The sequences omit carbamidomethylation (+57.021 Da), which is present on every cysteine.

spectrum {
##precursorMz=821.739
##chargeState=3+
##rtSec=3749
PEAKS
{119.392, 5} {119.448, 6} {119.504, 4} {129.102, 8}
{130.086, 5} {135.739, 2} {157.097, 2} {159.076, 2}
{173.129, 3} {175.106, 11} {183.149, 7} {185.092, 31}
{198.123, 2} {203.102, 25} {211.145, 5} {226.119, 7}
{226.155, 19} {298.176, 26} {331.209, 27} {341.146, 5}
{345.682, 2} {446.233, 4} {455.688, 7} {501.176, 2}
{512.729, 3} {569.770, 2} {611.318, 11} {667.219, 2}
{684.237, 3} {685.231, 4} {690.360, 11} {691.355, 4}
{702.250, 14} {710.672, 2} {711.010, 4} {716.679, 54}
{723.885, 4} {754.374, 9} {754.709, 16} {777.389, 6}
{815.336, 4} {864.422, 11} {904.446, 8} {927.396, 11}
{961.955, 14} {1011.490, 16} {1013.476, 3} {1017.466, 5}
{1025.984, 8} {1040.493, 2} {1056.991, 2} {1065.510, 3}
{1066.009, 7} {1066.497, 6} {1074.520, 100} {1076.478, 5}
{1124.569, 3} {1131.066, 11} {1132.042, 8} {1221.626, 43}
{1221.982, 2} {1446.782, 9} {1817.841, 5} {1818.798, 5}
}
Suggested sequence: TTLPQDCSNPKPIFSSPFN[+0.9840]GVR [0.99]
PTMs: deamidation on N19
Chemical formula: C108H167N29O35S
Calculated mass: 2462.1900 Da
Intensity explained: 83%
Bonds covered: 14 of 21
Neutral mass: 2462.195 Da
Stretches of unproven order: C7-N9, P10-K11, P17-F18, G20-R22
What each peak is:
internal GV-CO	129.102
internal GV	157.097
a2	175.106
internal LP-CO	183.149
b2-H2O	185.092
internal PQ-CO	198.123
b2	203.102
internal LP	211.145
internal PQ	226.119
internal PK	226.155
b3-H2O	298.176
y3	331.209
internal PQD	341.146
y6^2+	345.682
y4	446.233
internal PQDC	501.176
y11^2+	611.318
y6	690.360
internal PQDCSN	702.250
y19^3+	716.679
y13^2+	723.885
y20^3+	754.374
y20^3+ isotope	754.709
y7	777.389
y8	864.422
y16^2+	904.446
y17^2+	961.955
y9	1011.490
y18-NH3^2+	1017.466
y18^2+	1025.984
y19-H2O^2+	1065.510
y19-NH3^2+	1066.009
y19^2+	1074.520
y10	1124.569
y20^2+	1131.066
y11	1221.626
y13	1446.782

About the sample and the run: Source species: Mus musculus. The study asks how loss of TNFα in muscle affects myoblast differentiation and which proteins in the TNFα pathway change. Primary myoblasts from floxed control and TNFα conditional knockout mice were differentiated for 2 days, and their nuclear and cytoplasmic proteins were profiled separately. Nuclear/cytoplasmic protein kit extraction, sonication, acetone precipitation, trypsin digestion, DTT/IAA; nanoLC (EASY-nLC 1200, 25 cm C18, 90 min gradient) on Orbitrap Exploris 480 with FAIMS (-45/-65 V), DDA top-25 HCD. For digestion, trypsin was used. The instrument in this experiment was Orbitrap Exploris 480; ions were fragmented by HCD.